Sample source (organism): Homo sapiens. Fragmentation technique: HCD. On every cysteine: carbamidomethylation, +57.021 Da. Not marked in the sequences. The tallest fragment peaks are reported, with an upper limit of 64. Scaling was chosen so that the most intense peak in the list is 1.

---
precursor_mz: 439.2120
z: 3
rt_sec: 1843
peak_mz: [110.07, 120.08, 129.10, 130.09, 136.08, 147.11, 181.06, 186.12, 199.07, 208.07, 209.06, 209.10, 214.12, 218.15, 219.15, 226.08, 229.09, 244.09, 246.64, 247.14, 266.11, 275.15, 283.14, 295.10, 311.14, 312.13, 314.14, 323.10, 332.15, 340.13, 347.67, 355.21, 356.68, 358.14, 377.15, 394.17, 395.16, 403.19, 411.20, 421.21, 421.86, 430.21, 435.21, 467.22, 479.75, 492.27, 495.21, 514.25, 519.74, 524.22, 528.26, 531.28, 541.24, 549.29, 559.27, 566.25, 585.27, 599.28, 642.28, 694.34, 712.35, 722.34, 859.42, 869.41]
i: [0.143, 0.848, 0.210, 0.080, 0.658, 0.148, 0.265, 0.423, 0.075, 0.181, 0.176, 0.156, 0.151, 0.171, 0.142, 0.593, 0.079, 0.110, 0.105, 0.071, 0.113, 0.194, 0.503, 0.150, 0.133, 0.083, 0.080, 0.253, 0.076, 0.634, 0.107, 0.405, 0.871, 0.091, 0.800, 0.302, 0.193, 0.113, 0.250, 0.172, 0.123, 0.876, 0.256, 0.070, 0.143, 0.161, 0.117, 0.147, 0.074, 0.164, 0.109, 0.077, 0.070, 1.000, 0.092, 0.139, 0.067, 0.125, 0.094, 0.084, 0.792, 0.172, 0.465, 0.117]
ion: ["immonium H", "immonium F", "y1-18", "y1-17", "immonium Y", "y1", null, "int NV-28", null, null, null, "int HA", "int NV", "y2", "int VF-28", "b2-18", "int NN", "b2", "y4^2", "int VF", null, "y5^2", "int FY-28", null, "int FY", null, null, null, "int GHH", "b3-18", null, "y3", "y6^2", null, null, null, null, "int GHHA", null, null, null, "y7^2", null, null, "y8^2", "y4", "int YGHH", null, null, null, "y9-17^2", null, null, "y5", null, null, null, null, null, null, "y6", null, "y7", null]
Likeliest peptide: ENNVFYGHHAK [0.99]
Modifications: none
Elemental formula: C59H82N18O17
Theoretical neutral mass: 1314.6105 Da
Precursor error: +2.8 ppm
Taxon: Homo sapiens
Measured neutral mass: 1314.614 Da
Stretches of unproven order: E1-N2